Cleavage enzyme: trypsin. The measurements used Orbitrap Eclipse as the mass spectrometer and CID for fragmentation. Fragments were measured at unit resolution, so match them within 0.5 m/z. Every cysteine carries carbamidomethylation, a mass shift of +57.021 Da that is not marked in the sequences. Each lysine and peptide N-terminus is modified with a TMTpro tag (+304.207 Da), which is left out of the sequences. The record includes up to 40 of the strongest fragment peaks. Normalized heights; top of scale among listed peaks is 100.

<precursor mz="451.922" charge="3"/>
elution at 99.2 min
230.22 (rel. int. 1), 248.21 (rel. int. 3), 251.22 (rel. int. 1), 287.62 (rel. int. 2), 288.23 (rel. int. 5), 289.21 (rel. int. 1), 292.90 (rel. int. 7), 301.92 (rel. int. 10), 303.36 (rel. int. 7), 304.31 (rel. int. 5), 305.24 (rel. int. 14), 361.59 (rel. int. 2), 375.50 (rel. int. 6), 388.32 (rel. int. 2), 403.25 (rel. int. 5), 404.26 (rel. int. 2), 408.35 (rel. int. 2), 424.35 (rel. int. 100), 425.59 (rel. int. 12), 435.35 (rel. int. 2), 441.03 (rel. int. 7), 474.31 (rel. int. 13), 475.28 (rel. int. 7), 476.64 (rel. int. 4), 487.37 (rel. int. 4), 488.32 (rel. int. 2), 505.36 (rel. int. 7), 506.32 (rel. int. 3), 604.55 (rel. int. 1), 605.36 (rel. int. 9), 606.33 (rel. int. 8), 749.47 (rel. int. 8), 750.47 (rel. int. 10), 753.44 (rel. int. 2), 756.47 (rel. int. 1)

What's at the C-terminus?
It is arginine (R).

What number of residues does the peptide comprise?
The peptide is 9 residues long.

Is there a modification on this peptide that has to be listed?
Negative.

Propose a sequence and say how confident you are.
LSPFMADIR
Probability correct: 99%

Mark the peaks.
288.23 is y(2) | 301.92 is b(3)²⁺ | 303.36 is y(5)²⁺ | 375.50 is b(4)²⁺ | 403.25 is y(3) | 474.31 is y(4) | 487.37 is b(2)-H2O | 488.32 is b(2)-H2O iso1 | 505.36 is b(2) | 605.36 is y(5) | 749.47 is b(4)

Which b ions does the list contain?
b2, b3 and b4.

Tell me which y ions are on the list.
y2, y3, y4 and y5.

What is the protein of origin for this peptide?
Filamin-A (FLNA, P21333), residues 656 to 664.